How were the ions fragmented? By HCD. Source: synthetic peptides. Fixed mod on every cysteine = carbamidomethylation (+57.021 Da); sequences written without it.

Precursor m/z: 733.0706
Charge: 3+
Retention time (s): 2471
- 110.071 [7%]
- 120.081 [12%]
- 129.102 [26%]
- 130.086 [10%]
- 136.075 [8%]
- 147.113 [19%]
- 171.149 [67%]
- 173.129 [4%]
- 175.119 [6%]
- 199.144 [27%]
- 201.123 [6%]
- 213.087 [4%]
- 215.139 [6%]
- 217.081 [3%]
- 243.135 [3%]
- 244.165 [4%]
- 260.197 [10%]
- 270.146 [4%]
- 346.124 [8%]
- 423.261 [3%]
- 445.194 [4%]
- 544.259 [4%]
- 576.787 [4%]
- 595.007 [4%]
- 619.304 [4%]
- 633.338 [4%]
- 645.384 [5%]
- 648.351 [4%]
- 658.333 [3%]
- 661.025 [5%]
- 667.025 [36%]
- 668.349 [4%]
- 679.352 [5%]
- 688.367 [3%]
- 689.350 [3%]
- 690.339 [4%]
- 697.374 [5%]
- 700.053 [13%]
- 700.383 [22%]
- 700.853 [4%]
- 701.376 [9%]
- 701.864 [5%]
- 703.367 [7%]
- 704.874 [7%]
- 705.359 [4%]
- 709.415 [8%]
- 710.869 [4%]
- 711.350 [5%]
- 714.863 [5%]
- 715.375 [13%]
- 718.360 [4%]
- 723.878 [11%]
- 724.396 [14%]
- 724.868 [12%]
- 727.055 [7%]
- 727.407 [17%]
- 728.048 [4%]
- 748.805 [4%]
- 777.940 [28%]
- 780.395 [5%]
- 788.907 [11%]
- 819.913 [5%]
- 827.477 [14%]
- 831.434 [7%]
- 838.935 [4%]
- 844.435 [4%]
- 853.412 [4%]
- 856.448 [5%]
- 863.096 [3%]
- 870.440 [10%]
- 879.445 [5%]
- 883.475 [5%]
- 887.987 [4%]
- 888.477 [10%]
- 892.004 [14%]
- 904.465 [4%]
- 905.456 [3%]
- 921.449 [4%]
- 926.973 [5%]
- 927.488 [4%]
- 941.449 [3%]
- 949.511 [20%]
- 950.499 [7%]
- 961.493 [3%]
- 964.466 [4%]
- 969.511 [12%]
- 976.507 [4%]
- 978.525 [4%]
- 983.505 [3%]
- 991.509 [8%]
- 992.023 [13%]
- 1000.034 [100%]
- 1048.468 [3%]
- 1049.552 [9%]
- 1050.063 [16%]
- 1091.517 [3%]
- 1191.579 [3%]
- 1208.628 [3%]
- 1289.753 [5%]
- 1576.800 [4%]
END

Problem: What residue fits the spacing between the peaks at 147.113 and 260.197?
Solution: Observed 113.084, residue mass 113.084, matched to leucine or isoleucine (L/I).

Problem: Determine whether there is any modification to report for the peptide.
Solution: No modification to report.

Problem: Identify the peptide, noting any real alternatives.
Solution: VVTDEVHQNQILRELYLK, almost certain

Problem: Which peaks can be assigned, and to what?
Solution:
147.113: y1
260.197: y2
423.261: y3
1289.753: y10
645.384: y10²⁺
709.415: y11²⁺
777.940: y12²⁺
827.477: y13²⁺
892.004: y14²⁺
949.511: y15²⁺
1000.034: y16²⁺
667.025: y16³⁺
700.053: y17³⁺
199.144: b2
544.259: b5
780.395: b7
831.434: b14²⁺
887.987: b15²⁺
969.511: b16²⁺
129.102: y1-H2O
130.086: y1-NH3
648.351: y5-NH3
883.475: y14-NH3²⁺
991.509: y16-NH3²⁺
171.149: a2
727.407: precursor-NH3³⁺
173.129: internal VT-CO
201.123: internal VT
215.139: internal EL-CO
217.081: internal TD
243.135: internal EL
346.124: internal TDE
445.194: internal VTDE
110.071: imm(H)
136.075: imm(Y)
700.383: y17³⁺ isotope